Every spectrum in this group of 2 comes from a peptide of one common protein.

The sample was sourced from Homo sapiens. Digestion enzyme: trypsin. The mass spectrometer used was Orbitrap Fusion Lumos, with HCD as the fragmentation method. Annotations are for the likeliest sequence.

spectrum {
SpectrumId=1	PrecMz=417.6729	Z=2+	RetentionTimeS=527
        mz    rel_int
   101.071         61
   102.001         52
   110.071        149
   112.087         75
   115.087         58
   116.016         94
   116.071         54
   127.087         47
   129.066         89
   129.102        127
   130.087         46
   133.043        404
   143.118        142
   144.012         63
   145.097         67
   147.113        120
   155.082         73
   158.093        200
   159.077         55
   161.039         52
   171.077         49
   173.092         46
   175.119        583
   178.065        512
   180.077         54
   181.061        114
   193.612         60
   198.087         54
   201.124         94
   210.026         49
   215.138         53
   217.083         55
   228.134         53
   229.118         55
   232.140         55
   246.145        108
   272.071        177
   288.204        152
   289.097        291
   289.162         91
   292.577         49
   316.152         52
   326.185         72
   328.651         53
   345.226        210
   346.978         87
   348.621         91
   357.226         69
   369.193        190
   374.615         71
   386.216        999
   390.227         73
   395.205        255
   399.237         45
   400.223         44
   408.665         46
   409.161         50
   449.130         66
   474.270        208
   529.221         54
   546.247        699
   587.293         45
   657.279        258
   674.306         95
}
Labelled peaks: y1 +R (175.12); y2 +G (232.14); y3 +G (289.16); y4 +P (386.22); y4²⁺ (193.61); y5 +C(+57.02) (546.25); y6 +Q (674.31); b2 +C(+57.02)Q (289.10); b3 +C(+57.02) (449.13); y1-NH3 (158.09); y4-NH3 (369.19); y5-NH3 (529.22); y6-NH3 (657.28); b2-NH3 (272.07); a1 (133.04); prec-H2O²⁺ (408.67); prec-NH3²⁺ (409.16); internal PG-CO (127.09); internal PG (155.08); immonium Q (101.07); immonium R-NH3 (112.09)
Putative peptide: C(+57.02)QC(+57.02)PGGR (prob. 99%)

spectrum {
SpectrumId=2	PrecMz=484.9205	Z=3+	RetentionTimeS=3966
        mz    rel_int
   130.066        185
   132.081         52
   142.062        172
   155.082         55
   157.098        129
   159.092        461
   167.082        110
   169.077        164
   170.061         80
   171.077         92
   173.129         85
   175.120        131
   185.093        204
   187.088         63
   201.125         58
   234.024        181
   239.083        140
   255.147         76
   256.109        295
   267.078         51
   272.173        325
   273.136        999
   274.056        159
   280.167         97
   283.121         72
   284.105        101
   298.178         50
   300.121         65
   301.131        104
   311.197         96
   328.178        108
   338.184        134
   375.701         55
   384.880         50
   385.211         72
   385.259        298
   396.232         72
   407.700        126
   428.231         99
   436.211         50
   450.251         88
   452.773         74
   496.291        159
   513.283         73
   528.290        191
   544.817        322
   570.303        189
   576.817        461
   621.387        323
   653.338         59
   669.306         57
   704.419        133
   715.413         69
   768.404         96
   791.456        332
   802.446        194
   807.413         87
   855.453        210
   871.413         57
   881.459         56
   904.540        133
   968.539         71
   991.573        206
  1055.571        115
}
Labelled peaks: y1 +R (175.12); y2 +P (272.17); y3 +L (385.26); y5 +HV (621.39); y5²⁺ (311.20); y7 +SM(+15.99) (855.45); y7²⁺ (428.23); y8 +L (968.54); y9 +S (1055.57); y9²⁺ (528.29); y10²⁺ +P (576.82); y10³⁺ (384.88); b2 +NW (301.13); y2-NH3 (255.15); y7-CH4SO (791.46); y7-CH4SO²⁺ (396.23); y8-CH4SO (904.54); y9-CH4SO (991.57); y9-CH4SO²⁺ (496.29); y10-CH4SO²⁺ (544.82); b2-H2O (283.12); b2-NH3 (284.11); a2 (273.14); internal PS-CO (157.10); internal PS-H2O (167.08); internal SL-CO (173.13); internal PS (185.09); internal SL (201.13); internal PSL-H2O (280.17); internal PSL (298.18); internal PSLS (385.21); internal PSLSM(+15.99)H (669.31); immonium W (159.09)
Putative peptide: NWPSLSM(+15.99)HVLPR (prob. 99%)

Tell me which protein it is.
Laminin subunit alpha-5 (LAMA5, O15230).